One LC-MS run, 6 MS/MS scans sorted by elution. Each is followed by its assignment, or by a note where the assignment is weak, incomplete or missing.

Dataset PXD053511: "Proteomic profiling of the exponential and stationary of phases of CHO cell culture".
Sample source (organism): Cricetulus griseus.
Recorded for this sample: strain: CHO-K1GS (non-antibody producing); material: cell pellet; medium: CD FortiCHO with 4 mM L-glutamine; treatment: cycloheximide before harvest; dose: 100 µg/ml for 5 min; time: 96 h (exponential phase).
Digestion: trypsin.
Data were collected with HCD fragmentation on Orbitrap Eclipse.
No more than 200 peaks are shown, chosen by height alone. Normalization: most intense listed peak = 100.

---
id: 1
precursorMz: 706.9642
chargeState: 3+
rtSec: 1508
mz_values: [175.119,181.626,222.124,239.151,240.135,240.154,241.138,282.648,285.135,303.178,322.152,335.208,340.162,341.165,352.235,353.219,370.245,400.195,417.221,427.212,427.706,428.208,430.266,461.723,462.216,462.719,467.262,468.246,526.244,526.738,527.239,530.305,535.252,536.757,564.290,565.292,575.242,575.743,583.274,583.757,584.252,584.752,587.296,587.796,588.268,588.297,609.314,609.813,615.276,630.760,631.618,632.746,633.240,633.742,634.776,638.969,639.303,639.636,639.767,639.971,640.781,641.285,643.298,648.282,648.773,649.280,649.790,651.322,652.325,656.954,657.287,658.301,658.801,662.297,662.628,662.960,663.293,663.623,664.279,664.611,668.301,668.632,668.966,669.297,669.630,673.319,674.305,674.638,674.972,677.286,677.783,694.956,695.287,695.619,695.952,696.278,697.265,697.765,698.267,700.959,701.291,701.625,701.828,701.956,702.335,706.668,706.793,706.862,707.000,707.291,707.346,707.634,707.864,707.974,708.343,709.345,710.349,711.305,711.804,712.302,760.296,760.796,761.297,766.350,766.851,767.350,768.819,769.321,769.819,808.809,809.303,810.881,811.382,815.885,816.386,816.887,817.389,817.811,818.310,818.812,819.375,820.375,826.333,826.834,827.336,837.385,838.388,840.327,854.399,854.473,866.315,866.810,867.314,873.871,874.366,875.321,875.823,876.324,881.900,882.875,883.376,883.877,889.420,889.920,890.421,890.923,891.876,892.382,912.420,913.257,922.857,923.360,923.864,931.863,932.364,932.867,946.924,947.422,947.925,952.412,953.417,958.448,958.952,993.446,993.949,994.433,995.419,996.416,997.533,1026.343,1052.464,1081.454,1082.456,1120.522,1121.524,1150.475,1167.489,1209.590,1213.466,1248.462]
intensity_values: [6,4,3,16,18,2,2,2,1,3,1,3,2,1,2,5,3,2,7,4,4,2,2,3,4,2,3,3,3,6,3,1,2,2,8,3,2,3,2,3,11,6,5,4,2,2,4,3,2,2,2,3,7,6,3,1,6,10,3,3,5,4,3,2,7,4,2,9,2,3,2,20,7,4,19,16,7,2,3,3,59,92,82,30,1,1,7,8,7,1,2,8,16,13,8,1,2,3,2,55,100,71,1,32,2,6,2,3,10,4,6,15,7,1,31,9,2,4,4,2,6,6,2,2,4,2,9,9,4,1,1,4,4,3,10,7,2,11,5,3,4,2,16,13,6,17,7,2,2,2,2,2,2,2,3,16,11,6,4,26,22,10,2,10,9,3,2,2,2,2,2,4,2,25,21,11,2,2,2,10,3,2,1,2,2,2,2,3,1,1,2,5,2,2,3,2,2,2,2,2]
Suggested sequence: no peptide assigned

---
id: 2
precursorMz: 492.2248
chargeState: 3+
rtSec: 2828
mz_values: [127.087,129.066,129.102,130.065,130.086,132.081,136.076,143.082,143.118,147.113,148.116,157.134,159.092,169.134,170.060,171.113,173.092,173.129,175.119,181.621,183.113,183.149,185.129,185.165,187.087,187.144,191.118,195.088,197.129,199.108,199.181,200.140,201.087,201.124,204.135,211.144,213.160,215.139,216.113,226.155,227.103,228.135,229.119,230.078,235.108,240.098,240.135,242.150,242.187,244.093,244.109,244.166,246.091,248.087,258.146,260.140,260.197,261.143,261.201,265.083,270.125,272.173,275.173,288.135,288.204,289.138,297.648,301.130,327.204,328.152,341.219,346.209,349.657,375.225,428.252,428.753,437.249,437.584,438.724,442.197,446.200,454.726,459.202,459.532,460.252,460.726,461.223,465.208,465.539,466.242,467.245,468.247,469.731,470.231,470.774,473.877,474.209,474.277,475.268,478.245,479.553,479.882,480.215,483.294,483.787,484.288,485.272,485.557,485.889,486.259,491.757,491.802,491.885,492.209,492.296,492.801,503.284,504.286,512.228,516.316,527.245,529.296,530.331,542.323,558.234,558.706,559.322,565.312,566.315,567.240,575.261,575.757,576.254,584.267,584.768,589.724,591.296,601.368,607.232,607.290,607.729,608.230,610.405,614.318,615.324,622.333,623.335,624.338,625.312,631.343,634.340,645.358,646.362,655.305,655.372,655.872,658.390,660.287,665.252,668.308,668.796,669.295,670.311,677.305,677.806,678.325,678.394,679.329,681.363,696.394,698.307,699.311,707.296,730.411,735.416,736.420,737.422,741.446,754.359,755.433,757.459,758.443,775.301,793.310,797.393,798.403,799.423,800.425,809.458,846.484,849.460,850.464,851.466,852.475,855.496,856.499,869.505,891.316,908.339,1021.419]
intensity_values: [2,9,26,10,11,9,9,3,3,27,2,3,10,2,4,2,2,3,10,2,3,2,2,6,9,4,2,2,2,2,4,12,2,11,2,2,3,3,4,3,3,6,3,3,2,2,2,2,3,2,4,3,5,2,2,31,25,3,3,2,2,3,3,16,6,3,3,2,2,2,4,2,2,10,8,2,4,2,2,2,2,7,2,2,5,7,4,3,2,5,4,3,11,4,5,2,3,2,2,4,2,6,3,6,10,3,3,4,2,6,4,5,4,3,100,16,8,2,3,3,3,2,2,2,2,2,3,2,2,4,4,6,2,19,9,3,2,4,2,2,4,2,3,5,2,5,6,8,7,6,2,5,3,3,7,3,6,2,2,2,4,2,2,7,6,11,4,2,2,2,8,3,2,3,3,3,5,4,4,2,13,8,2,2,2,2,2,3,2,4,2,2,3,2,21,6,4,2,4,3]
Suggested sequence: no confident match
Some peaks fit a peptide that may have been co-isolated: MNLGVGAYR/2 at m/z 490.75, with y(1) (175.119), b(2) (246.091), y(4) (466.242), y(5) (565.312), y(6) (622.333), y(7) (735.416), y(8) (849.460)

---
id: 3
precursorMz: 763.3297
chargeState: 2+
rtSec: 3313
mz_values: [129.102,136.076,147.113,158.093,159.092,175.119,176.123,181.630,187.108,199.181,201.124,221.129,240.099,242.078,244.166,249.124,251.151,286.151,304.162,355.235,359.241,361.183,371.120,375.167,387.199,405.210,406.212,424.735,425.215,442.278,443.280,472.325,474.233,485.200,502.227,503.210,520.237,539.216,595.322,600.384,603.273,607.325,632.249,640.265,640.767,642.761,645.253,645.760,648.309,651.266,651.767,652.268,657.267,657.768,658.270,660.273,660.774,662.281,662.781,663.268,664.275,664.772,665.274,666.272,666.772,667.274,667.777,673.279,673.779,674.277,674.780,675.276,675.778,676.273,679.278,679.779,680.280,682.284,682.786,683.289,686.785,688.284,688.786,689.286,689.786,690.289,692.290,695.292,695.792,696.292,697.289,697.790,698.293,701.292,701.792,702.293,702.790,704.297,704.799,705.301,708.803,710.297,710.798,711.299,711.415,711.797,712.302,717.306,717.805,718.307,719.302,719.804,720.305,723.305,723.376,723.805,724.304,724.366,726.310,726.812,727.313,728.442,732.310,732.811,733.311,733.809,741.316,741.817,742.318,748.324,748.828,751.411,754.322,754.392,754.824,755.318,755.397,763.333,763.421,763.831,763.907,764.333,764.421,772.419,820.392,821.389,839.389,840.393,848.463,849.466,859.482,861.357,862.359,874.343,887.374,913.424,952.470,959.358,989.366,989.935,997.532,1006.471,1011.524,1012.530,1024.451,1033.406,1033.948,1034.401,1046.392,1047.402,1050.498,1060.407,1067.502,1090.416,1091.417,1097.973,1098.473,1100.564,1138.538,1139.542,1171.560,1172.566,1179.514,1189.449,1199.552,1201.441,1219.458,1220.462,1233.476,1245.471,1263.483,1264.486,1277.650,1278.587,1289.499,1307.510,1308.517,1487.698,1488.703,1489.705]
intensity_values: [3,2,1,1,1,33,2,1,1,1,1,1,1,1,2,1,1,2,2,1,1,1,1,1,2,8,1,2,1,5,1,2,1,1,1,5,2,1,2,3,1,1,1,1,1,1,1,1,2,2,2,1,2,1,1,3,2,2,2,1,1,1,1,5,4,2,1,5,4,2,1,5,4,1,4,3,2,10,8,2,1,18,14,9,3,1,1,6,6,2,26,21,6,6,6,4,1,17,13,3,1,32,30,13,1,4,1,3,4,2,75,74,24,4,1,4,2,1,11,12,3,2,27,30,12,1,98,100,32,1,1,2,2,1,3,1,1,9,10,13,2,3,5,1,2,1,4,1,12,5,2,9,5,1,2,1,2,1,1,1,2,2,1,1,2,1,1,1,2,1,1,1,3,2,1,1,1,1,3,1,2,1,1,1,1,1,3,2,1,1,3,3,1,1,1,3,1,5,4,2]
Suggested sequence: no peptide assigned
Some peaks fit a peptide that may have been co-isolated: SDSVIEKEPEADHPQDSNSEMQQILAR/4 at m/z 764.11, with y(1) (175.119), y(3) (359.241), y(4) (472.325), y(5) (600.384), y(6) (728.442), y(7) (859.482)

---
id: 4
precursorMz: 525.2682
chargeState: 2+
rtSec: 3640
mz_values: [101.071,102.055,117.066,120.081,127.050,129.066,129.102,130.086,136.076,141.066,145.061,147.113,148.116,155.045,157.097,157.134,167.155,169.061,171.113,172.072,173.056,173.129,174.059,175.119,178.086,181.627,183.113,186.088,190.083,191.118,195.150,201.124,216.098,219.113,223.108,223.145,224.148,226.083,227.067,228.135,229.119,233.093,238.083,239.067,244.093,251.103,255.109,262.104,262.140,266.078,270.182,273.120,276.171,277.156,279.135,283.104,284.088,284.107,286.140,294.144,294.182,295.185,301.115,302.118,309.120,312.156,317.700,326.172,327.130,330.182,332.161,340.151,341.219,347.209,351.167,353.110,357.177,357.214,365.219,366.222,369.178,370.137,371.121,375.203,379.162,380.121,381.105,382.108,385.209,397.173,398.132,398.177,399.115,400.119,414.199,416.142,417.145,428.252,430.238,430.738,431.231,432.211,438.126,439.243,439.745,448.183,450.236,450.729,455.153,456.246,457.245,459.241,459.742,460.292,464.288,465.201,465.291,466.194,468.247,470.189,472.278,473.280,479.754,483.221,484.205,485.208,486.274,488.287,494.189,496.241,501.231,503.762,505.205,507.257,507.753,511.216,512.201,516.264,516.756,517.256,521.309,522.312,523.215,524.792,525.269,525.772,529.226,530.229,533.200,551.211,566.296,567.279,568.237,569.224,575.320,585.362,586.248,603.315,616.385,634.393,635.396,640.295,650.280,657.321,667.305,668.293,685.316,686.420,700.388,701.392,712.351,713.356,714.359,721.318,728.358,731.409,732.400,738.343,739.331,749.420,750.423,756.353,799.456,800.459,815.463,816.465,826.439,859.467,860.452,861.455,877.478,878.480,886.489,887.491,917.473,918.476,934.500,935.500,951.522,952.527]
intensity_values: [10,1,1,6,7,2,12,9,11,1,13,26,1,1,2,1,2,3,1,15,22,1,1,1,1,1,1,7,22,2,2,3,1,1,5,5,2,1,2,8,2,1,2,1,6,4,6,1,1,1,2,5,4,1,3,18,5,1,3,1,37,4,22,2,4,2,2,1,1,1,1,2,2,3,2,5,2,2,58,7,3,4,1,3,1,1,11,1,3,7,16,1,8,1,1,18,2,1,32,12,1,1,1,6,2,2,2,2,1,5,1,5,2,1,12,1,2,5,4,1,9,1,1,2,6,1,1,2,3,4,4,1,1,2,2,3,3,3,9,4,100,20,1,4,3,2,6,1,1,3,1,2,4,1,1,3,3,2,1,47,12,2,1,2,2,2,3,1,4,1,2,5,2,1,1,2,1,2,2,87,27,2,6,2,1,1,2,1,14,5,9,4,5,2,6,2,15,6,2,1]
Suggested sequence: no confident match

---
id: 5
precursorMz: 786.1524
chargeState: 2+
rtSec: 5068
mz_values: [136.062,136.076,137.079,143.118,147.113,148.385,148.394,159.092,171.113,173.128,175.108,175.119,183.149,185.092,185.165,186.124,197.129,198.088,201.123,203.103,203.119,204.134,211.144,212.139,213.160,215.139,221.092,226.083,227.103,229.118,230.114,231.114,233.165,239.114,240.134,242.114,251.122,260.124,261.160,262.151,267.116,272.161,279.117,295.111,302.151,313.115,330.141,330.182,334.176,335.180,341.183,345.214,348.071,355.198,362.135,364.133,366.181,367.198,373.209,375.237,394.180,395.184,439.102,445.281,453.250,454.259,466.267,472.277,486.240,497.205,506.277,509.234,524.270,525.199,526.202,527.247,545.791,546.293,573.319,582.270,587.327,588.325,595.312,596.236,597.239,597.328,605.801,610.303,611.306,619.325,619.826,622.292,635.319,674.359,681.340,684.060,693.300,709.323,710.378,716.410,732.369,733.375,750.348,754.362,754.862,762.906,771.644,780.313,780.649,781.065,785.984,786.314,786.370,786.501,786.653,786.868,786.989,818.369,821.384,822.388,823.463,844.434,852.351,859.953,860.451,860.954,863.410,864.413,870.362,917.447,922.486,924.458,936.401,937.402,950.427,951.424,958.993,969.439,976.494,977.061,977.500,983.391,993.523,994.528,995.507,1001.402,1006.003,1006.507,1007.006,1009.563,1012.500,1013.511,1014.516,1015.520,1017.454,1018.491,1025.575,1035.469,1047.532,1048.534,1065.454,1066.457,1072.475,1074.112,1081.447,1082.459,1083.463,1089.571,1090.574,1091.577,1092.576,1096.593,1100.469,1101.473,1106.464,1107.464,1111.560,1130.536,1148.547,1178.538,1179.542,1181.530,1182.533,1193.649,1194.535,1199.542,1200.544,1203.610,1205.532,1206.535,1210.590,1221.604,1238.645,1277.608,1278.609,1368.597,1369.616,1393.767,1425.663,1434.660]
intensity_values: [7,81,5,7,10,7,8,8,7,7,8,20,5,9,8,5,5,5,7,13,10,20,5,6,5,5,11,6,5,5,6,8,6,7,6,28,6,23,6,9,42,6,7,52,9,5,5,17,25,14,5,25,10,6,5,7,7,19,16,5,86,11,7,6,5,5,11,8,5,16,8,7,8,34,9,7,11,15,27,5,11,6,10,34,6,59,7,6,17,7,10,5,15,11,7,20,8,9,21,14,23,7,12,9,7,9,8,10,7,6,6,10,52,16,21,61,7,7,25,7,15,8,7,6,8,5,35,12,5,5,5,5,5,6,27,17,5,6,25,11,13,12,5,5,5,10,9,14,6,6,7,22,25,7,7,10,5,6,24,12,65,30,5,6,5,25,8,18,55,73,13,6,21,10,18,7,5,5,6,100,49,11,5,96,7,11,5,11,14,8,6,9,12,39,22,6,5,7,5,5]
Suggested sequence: no reliable match
Some peaks fit a peptide that may have been co-isolated: M[Oxidation]FVLDEADEMLSR/2 at m/z 786.36, with y(1) (175.119), y(2) (262.151), b(2) (295.111), y(3) (375.237), b(3) (394.180), y(4) (506.277), b(5) (622.292), y(5) (635.319), y(6) (750.348), y(7) (821.384), b(8) (937.402), y(8) (950.427), y(9) (1065.454), y(10) (1178.538), y(11) (1277.608)

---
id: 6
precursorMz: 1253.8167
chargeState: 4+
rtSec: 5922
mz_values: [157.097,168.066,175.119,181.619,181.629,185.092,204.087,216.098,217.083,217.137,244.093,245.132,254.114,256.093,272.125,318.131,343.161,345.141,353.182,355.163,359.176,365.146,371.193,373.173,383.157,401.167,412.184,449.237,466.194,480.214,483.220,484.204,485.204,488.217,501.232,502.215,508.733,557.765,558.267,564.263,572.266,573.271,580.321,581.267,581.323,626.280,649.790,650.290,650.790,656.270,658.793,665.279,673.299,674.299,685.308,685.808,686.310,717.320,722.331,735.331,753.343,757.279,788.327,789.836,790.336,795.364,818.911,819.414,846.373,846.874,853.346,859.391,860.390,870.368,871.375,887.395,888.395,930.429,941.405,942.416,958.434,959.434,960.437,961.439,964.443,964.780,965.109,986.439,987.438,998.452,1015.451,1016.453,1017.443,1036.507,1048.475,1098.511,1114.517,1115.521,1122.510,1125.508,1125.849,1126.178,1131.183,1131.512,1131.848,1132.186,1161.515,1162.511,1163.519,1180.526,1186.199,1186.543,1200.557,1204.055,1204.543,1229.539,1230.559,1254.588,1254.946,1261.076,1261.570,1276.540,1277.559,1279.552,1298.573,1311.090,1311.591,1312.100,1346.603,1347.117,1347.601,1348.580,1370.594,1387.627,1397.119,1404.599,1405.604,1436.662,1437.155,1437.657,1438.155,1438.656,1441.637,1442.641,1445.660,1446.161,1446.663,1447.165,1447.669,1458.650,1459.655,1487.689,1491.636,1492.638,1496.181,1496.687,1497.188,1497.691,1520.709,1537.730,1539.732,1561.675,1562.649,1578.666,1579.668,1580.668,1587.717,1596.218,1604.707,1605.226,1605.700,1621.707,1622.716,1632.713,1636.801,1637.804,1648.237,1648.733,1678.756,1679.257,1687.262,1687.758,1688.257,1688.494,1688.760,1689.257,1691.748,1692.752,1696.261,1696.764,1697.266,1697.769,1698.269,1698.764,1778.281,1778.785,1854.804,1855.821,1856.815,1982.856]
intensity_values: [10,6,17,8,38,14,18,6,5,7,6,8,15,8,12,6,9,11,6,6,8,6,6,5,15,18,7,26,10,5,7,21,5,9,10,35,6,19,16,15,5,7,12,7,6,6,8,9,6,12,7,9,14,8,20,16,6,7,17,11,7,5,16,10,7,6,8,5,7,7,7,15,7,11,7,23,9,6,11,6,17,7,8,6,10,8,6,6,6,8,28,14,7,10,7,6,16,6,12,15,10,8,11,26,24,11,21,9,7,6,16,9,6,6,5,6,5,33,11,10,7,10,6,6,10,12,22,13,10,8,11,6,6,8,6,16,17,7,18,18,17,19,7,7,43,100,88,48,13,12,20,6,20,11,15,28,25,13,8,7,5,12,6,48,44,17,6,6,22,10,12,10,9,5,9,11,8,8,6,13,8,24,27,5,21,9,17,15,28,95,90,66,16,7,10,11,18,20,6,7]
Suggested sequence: unidentified